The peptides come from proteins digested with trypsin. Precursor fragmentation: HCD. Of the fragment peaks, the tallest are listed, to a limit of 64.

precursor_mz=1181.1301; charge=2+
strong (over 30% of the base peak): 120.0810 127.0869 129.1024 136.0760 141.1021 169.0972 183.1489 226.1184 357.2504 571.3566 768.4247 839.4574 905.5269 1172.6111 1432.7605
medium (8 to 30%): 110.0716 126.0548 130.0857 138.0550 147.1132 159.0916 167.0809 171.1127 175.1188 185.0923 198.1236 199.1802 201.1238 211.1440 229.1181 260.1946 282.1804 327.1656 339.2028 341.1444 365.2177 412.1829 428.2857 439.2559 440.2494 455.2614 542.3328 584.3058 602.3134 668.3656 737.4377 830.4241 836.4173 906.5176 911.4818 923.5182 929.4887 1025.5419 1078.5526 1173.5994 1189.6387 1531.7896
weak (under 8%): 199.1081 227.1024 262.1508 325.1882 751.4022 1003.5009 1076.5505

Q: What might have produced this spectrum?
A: ESKKEDLVFIFWAPENAPLK
Probability: 99%
Alternatives: none

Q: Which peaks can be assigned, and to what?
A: 147.11 is y(1) +K, 260.19 is y(2) +L, 357.25 is y(3) +P, 428.29 is y(4) +A, 542.33 is y(5) +N, 768.42 is y(7) +PE, 839.46 is y(8) +A, 1025.54 is y(9) +W, 1172.61 is y(10) +F, 1432.76 is y(12) +FI, 602.31 is b(5), 830.42 is b(7) +DL, 929.49 is b(8) +V, 1076.55 is b(9) +F, 1189.64 is b(10) +I, 129.10 is y(1)-H2O, 130.09 is y(1)-NH3, 751.40 is y(7)-NH3, 327.17 is b(3)-H2O, 455.26 is b(4)-H2O, 584.31 is b(5)-H2O, 911.48 is b(8)-H2O, 282.18 is internal APL, 341.14 is internal PEN, 412.18 is internal APEN, 120.08 is imm(F), 159.09 is imm(W)

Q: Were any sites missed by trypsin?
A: n = 2; after K3 and K4.

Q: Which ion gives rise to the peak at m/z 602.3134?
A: The peak at m/z 602.3134 is the ion b(5), which here means the first 5 residues (ESKKE), charge 1+.

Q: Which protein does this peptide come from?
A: Cofilin-1 (Cfl1, P18760, Mus musculus), residues 93 to 112.

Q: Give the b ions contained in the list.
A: b5, b7, b8, b9 and b10.